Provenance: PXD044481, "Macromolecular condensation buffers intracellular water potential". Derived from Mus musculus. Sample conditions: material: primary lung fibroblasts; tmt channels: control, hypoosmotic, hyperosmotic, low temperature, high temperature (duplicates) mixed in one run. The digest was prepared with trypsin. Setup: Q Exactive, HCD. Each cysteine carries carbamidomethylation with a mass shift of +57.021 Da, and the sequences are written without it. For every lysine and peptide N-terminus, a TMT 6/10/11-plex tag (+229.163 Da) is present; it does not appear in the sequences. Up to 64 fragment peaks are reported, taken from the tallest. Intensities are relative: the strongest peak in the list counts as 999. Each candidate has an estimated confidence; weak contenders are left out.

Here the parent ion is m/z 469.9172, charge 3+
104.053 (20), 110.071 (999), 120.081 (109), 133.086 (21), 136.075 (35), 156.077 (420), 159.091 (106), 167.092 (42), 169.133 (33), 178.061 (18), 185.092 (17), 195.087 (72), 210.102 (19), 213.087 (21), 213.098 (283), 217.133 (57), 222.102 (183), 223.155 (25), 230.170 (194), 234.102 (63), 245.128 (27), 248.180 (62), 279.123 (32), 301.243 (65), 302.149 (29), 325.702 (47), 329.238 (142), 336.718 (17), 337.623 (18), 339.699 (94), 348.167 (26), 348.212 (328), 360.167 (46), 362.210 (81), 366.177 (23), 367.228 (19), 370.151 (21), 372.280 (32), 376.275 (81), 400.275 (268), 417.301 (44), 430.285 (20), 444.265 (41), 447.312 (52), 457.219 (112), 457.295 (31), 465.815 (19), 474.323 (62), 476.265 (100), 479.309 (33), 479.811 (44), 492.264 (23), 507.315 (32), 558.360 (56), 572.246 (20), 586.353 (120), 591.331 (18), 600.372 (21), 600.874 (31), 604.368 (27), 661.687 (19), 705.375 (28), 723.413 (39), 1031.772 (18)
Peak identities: 156.077: y1, 213.098: y2, 360.167: y3, 457.219: y4, 572.246: y5, 329.238: b1, 400.275: b2, 586.353: b3, 723.413: b4, 362.210: b4^2, 476.265: b6^2, 195.087: y2-H2O, 301.243: a1, 372.280: a2, 558.360: a3, 185.092: internal DP-CO, 213.087: internal DP, 217.133: internal PF-CO, 245.128: internal PF, 302.149: internal PFG, 366.177: internal HID, 110.071: immonium H, 120.081: immonium F, 159.091: immonium W, 230.170: tag ion
Candidate: VAWHIDPFGH - 0.99
PTMs: only the fixed ones
Calculated mass: 1406.7298 Da
Precursor error: -0.0 ppm
Bond coverage: 9 of 9
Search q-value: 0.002
From protein: Lysosomal alpha-mannosidase (Man2b1, O09159)
Protein positions: 191-200
Species: Mus musculus